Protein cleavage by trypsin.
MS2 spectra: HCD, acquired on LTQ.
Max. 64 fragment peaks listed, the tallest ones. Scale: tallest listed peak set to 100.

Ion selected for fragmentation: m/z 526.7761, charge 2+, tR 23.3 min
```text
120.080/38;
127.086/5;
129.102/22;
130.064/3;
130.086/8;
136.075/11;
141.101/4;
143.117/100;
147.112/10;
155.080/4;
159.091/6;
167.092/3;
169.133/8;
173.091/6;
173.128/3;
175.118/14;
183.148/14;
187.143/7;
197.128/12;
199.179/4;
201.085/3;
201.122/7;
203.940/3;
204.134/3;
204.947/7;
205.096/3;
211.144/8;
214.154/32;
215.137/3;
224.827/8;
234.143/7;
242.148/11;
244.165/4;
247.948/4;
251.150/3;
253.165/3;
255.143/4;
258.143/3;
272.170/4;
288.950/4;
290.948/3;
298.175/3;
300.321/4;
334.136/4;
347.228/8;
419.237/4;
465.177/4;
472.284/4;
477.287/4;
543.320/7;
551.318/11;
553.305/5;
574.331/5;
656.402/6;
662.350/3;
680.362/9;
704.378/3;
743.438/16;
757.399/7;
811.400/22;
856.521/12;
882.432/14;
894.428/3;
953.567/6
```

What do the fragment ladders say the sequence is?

Taking the precursor at m/z 526.7761 with its charge of 2+, we get a neutral mass of 1051.538 Da.

y ladder, starting at 19.018 for water plus a proton, read from the C-terminus:
y1 147.112: +128.094 = K
y2 234.143: +87.031 = S
y3 347.228: +113.085 = L/I
y5 551.318: +204.090 = perhaps F + G (order unknown)
y6 680.362: +129.044 = E
y7 811.400: +131.038 = M
y8 882.432: +71.032 = A
Remainder from the last y ion to MH+: 170.11 = L/I with the terminal +57.02

These steps get as far as (+57.02)-LAME[204.090 Da]LSK, leaving the gaps open. L = Leu or Ile.

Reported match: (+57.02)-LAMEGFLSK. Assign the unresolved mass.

204.090 Da is GF, whose residues add up to 204.090.
The whole peptide comes to 1051.537 Da, against 1051.538 measured.

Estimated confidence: very likely, 85%
Labelled peaks: 120.080 = imm(F); 129.102 = y1-H2O; 130.086 = y1-NH3; 143.117 = a1; 147.112 = y1; 173.128 = internal-LS-CO; 201.122 = internal-LS; 205.096 = internal-GF; 214.154 = a2; 234.143 = y2; 242.148 = b2; 334.136 = internal-EGF; 347.228 = y3; 465.177 = internal-MEGF; 551.318 = y5; 662.350 = y6-H2O; 680.362 = y6; 811.400 = y7; 882.432 = y8